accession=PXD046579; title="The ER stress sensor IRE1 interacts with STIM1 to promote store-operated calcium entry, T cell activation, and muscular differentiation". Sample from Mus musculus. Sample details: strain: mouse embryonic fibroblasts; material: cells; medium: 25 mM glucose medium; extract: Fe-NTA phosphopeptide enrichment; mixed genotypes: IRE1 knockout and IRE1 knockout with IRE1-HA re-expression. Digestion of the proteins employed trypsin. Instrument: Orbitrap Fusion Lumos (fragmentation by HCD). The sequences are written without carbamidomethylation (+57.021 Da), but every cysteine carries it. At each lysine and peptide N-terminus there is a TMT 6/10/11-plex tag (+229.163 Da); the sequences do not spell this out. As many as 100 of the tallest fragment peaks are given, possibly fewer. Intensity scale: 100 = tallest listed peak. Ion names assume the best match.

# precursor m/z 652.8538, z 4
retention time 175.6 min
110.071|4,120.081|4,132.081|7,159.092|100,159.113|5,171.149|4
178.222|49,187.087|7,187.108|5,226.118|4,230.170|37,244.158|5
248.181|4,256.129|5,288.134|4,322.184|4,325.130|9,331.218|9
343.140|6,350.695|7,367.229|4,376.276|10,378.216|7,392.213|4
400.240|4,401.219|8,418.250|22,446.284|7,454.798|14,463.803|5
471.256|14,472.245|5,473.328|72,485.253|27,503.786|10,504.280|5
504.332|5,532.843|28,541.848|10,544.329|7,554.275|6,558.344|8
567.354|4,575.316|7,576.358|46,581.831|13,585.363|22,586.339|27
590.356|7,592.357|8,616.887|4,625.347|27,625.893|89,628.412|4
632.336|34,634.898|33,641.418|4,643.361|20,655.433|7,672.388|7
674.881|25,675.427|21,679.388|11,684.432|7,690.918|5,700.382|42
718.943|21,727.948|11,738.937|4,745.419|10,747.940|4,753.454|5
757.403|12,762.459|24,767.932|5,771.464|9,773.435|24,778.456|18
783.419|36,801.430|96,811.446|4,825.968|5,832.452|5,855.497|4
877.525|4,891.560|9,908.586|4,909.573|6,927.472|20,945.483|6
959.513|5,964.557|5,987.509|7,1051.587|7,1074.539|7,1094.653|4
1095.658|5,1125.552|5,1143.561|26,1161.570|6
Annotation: y1 +K at 376.276, y2 +P at 473.328, y6 2+ at 503.786, y8 2+ +GV at 581.831, y9 2+ +S at 625.347, y10 2+ +V at 674.881, y12 2+ +SV at 767.932, y13 2+ +S at 811.446, b1 +T at 331.218, b2 +S at 418.250, b4 +PA at 586.339, b5 +G at 643.361, b6 +G at 700.382, b7 +T at 801.430, b8 +W at 987.509, b9 +S at 1074.539, b10 +S at 1161.570, y4-H3PO4 at 655.433, y6-H3PO4 at 908.586, y6-H3PO4 2+ at 454.798, y7-H3PO4 2+ at 504.332, y8-H3PO4 2+ at 532.843, y9-H3PO4 2+ at 576.358, y10-H3PO4 2+ at 625.893, y11-H3PO4 2+ at 675.427, y12-H3PO4 2+ at 718.943, y13-H3PO4 2+ at 762.459, y14-H3PO4 2+ at 855.497, b2-H2O at 400.240, b7-H2O at 783.419, b10-H2O at 1143.561, a4 at 558.344, a6 at 672.388, a7 at 773.435, a8 at 959.513, internal-SV-CO at 159.113, internal-SV at 187.108, internal-PAG at 226.118, internal-SPA at 256.129, internal-TW at 288.134, immonium W at 159.092, tag ion at 230.170
Proposed sequence: TSPAGGTWSSVVSGVPRLS(ph)PK (confidence 99%)
Mods: phosphorylation on S19
Formula: C107[13C]8H189N28[15N]2O36P
Theoretical neutral mass: 2607.3827 Da
Intensity explained: 64%
Bonds covered: 15 of 20
Protein: Ataxin-2 (Atxn2, O70305)
Location: 635-655
Precursor neutral mass: 2607.386 Da